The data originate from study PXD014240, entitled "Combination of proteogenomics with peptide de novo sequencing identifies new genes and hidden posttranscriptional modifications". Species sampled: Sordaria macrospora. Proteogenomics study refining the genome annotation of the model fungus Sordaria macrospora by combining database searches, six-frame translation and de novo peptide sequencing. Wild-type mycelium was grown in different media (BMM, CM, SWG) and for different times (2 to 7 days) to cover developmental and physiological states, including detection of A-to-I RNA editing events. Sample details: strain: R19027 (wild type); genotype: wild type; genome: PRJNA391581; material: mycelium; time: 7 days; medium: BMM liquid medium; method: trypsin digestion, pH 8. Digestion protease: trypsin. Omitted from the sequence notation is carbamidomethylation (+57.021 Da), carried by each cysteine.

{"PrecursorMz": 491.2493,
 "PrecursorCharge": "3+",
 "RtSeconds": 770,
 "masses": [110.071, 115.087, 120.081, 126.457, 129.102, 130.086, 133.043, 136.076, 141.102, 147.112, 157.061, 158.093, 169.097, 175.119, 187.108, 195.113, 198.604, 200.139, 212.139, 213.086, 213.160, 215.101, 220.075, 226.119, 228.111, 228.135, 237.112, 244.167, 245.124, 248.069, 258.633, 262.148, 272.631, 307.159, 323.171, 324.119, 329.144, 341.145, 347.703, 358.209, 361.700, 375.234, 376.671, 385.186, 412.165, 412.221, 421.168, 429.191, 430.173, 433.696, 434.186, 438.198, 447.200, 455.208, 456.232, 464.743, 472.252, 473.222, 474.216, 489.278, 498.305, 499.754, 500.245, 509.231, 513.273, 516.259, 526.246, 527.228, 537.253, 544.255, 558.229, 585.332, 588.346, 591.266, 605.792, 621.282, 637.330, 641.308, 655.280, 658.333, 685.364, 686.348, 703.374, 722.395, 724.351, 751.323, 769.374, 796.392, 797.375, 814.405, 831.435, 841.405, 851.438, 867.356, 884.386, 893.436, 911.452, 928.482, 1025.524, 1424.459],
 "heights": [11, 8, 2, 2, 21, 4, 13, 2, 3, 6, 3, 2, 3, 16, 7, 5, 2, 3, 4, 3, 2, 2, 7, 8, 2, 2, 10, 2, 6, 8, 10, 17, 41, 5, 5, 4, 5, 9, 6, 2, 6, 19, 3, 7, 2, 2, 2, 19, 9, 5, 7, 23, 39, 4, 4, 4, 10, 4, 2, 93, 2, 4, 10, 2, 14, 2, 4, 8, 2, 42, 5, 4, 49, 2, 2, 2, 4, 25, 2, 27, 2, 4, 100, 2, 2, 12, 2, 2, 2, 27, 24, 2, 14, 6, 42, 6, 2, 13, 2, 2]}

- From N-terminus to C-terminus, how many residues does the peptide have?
  Residue count: 13.

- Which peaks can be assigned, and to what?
  133.043 (a1) | 141.102 (internal AP-CO) | 158.093 (y1-NH3) | 169.097 (internal AP) | 175.119 (y1) | 195.113 (internal PP) | 200.139 (internal KA) | 215.101 (b4-H2O++) | 220.075 (a2) | 226.119 (internal PQ) | 228.135 (internal NL) | 245.124 (y2-NH3) | 248.069 (b2) | 262.148 (y2) | 272.631 (b5++) | 323.171 (internal PPQ) | 329.144 (internal DVN) | 341.145 (internal PQD) | 358.209 (y3-NH3) | 375.234 (y3) | 376.671 (b7-NH3++) | 385.186 (b7++) | 429.191 (b4-H2O) | 430.173 (b4-NH3) | 433.696 (b8-H2O++) | 434.186 (b8-NH3++) | 438.198 (internal PPQD) | 447.200 (b4) | 456.232 (y8-NH3++) | 464.743 (y8++) | 472.252 (y4-NH3) | 489.278 (y4) | 513.273 (y9++) | 516.259 (a5) | 526.246 (b5-H2O) | 527.228 (b5-NH3) | 544.255 (b5) | 588.346 (y5) | 605.792 (b11++) | 641.308 (b6) | 685.364 (y6-H2O) | 686.348 (y6-NH3) | 703.374 (y6) | 769.374 (b7) | 814.405 (y7-NH3) | 831.435 (y7) | 867.356 (b8-NH3) | 884.386 (b8) | 911.452 (y8-NH3) | 928.482 (y8) | 1025.524 (y9)

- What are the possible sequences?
  #1 CSKAPPQDVNLSR | almost certain

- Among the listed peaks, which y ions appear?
  y1, y2, y3, y4, y5, y6, y7, y8 and y9.